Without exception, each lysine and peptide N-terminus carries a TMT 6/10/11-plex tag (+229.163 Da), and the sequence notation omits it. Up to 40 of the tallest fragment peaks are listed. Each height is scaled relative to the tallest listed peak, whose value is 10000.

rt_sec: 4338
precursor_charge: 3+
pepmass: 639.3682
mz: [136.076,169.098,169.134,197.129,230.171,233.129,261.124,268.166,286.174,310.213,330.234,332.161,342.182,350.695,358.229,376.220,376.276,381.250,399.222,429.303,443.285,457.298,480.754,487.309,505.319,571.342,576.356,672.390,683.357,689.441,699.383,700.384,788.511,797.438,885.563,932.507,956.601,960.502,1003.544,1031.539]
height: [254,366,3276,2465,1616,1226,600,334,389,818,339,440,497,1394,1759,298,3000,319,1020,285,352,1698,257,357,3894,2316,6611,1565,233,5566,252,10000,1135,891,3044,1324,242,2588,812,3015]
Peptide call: QVNEPYAPVLAEK (prob. 0.99)
Modified residues: only the fixed ones | Cleavages seen: 12 of 12 | Protein's organism: Drosophila melanogaster | Observed mass: 1915.083 Da
Peak annotations:
* 376.276 = y1+ +K
* 505.319 = y2+ +E
* 576.356 = y3+ +A
* 689.441 = y4+ +L
* 788.511 = y5+ +V
* 885.563 = y6+ +P
* 443.285 = y6++
* 956.601 = y7+ +A
* 358.229 = b1+ +Q
* 457.298 = b2+ +V
* 571.342 = b3+ +N
* 700.384 = b4+ +E
* 797.438 = b5+ +P
* 960.502 = b6+ +Y
* 1031.539 = b7+ +A
* 487.309 = y2-H2O+
* 683.357 = b4-NH3+
* 330.234 = a1+
* 429.303 = a2+
* 672.390 = a4+
* 932.507 = a6+
* 1003.544 = a7+
* 169.098 = int AP
* 169.134 = int PV-CO
* 197.129 = int PV
* 233.129 = int PY-CO
* 261.124 = int PY
* 268.166 = int APV
* 310.213 = int PVL
* 332.161 = int PYA
* 381.250 = int APVL
* 136.076 = immonium Y
* 230.171 = whole tag

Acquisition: Sample from Drosophila melanogaster. The sample: run type: fraction series; strain: w1118; material: thorax (skeletal muscle), male; mixed conditions: age 1 week and 8 weeks; fraction: 14. The protease here was trypsin. Spectra were acquired by HCD fragmentation; the instrument was Orbitrap Fusion.